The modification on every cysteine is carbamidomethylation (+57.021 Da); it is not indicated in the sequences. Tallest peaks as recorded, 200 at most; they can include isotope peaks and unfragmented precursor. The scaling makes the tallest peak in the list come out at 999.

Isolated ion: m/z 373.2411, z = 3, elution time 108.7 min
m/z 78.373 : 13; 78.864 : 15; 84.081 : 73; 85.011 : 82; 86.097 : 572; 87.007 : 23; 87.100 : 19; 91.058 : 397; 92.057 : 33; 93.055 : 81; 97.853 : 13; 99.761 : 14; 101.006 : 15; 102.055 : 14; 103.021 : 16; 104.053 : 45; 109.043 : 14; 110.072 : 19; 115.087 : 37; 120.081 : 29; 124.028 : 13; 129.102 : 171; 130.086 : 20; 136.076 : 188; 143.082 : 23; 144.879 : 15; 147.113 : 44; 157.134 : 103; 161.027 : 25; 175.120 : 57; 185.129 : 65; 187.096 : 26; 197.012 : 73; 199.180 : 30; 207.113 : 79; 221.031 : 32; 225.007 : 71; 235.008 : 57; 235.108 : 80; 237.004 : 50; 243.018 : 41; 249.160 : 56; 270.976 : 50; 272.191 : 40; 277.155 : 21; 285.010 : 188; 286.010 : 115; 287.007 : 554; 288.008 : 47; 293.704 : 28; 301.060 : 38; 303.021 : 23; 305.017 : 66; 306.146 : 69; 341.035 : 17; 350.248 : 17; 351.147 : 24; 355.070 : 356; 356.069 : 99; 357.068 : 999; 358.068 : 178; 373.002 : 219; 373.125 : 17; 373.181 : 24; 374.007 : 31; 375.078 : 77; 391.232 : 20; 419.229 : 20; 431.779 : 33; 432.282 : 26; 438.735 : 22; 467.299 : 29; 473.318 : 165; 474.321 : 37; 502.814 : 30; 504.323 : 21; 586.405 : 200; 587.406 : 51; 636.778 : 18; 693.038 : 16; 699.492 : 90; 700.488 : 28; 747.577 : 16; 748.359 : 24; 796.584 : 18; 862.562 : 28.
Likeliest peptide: LAAYIIGIKR (99%)
Mods: none
Molecular formula: C53H92N14O12
Error: -0.4 ppm
Bonds covered: 7 of 9
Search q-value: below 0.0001
Protein: NAD-specific glutamate dehydrogenase (gluD, Q99VD0)
Position in protein: 394-403
Species: Staphylococcus aureus
Fragment assignments: 86.097 L/I immonium | 586.405 y5 | 136.076 Y immonium | 473.318 y4 | 157.134 a2 | 699.492 y6 | 84.081 K-NH3 immonium | 306.146 int AAY | 185.129 b2 | 175.120 y1 | 587.406 y5 iso1 | 474.321 y4 iso1 | 431.779 y7^2 | 502.814 y9^2 | 467.299 y8^2 | 293.704 y5^2 | 862.562 y7 | 432.282 y7^2 iso1 | 419.229 b4 | 391.232 a4 | 87.100 L/I immonium iso1 | 350.248 y6^2

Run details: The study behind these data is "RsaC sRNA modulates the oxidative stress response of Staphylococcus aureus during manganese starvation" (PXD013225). Sampled organism(s): Staphylococcus aureus. The study examines how the atypical small RNA RsaC of Staphylococcus aureus controls the oxidative stress response, manganese import and nutritional immunity. Label-free proteomics compared cytoplasmic proteins of tested strains grown for 6 h in BHI or in manganese-depleted (chelex-treated) BHI with or without added MnCl2. Proteolytic enzyme: trypsin.